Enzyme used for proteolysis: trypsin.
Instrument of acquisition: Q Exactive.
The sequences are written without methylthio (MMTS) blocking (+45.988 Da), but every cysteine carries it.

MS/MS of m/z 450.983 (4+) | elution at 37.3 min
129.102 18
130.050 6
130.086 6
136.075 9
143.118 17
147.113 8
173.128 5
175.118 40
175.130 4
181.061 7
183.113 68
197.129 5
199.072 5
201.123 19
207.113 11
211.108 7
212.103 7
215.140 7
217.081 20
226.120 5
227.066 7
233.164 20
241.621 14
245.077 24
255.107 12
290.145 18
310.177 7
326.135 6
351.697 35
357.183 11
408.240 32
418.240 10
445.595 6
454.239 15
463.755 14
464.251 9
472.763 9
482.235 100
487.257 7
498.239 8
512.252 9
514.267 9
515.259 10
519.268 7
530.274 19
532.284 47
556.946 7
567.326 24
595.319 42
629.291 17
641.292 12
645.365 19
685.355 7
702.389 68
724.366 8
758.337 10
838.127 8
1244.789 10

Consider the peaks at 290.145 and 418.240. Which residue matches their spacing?
It works out to 128.095, which fits lysine (K) (residue mass 128.095).

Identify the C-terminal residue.
Arginine (R).

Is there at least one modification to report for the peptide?
None to report.

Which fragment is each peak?
175.118 y1 +R | 290.145 y2 +D | 418.240 y3 +K | 532.284 y4 +N | 645.365 y5 +L | 702.389 y6 +G | 351.697 y6^2+ | 408.240 y7^2+ +L | 472.763 y8^2+ +E | 530.274 y9^2+ +D | 514.267 y4-18 | 515.259 y4-17 | 685.355 y6-17 | 463.755 y8-18^2+ | 464.251 y8-17^2+ | 211.108 b2-18 | 326.135 b3-18 | 482.235 b4-18 | 241.621 b4-18^2+ | 595.319 b5-18 | 724.366 b6-18 | 201.123 a2 | 217.081 internal ED-28 | 227.066 internal ED-18 | 245.077 internal ED

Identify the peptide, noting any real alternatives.
EVDRLEDELGLNKDR
Posterior probability: 0.99

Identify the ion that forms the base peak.
Peak at m/z 482.235, assigned b4-18: the first 4 residues (EVDR), charge 1+ after loss of water.